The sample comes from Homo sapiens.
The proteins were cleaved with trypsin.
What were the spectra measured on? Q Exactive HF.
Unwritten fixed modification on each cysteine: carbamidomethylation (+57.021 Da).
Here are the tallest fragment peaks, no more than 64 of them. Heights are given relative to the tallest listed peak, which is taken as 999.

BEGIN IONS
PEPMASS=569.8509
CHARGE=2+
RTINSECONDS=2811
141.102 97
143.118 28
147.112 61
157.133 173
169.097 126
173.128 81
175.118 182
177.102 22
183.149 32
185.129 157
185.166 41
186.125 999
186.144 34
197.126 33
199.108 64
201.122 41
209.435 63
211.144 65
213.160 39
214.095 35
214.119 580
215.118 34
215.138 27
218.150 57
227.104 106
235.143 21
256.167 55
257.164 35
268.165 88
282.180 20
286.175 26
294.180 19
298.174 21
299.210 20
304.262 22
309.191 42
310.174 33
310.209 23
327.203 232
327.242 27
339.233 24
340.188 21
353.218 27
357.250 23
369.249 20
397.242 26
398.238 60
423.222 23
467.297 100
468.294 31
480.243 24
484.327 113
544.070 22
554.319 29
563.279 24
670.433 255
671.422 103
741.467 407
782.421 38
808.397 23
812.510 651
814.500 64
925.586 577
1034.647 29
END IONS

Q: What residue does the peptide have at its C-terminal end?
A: R, that is, arginine.

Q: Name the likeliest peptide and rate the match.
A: NVLAAVSPLVR [0.99]

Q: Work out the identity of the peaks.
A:
175.118 → y1
484.327 → y4
670.433 → y6
741.467 → y7
812.510 → y8
925.586 → y9
214.119 → b2
327.203 → b3
398.238 → b4
257.164 → y2-NH3
467.297 → y4-NH3
554.319 → y5-NH3
309.191 → b3-H2O
310.174 → b3-NH3
186.125 → a2
299.210 → a3
157.133 → LA-CO internal
183.149 → PL-CO internal
185.129 → LA internal
185.166 → VL-CO internal
211.144 → PL internal
213.160 → VL internal
256.167 → LAA internal

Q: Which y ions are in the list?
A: y1, y4, y6, y7, y8 and y9.

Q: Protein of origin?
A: Calicin (CCIN, Q13939), residues 44 to 54.